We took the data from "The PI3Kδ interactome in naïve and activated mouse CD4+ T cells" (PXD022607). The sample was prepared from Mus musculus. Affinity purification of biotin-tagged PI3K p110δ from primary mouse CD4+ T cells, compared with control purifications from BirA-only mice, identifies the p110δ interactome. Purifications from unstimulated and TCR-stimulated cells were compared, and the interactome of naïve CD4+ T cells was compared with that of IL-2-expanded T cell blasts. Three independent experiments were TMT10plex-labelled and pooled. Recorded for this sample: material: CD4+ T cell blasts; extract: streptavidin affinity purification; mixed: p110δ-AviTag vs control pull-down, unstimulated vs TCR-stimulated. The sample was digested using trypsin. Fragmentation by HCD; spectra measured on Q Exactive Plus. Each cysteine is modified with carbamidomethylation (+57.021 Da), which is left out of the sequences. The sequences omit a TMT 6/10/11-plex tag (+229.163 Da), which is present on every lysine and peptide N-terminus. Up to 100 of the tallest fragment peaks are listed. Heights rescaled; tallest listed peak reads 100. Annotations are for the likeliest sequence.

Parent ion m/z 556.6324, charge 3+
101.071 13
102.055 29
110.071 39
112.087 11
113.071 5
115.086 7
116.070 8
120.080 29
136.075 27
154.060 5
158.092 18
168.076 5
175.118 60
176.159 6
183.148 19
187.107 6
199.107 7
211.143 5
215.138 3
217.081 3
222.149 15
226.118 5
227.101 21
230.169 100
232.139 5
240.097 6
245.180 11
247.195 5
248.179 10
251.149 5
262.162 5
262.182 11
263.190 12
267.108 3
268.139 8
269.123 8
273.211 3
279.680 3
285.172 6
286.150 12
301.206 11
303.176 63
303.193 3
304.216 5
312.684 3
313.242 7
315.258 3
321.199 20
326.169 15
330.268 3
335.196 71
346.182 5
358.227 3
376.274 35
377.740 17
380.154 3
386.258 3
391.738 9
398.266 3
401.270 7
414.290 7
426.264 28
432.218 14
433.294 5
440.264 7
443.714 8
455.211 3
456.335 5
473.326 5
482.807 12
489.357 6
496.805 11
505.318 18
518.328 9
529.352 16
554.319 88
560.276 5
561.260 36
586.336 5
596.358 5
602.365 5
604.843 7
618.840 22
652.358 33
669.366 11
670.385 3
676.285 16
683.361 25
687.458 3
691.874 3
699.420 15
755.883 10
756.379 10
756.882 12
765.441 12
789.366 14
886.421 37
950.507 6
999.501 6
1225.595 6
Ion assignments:
mz,ion
175.118,y1+ +R
303.176,y2+ +Q
432.218,y3+ +E
561.260,y4+ +E
676.285,y5+ +D
789.366,y6+ +L
886.421,y7+ +P
443.714,y7++
999.501,y8+ +I
1225.595,y10+ +PE
222.149,b2++ +GR
335.196,b4++ +PE
391.738,b5++ +I
440.264,b6++ +P
496.805,b7++ +L
554.319,b8++ +D
618.840,b9++ +E
683.361,b10++ +E
158.092,y1-NH3+
286.150,y2-NH3+
426.264,b2-NH3+
262.162,b3-NH3++
652.358,b4-NH3+
765.441,b5-NH3+
183.148,int(IP-CO)
199.107,int(PE-CO)
211.143,int(IP)
227.101,int(PE)
326.169,int(PLD)
455.211,int(PLDE)
101.071,immonium Q
102.055,immonium E
112.087,immonium R-NH3
230.169,tag ion
Interpretation: GRPEIPLDEEQR (prob. 99%)
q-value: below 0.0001
Observed mass: 1666.875 Da
Order not fixed by the main ion series: G1-R2, P3-E4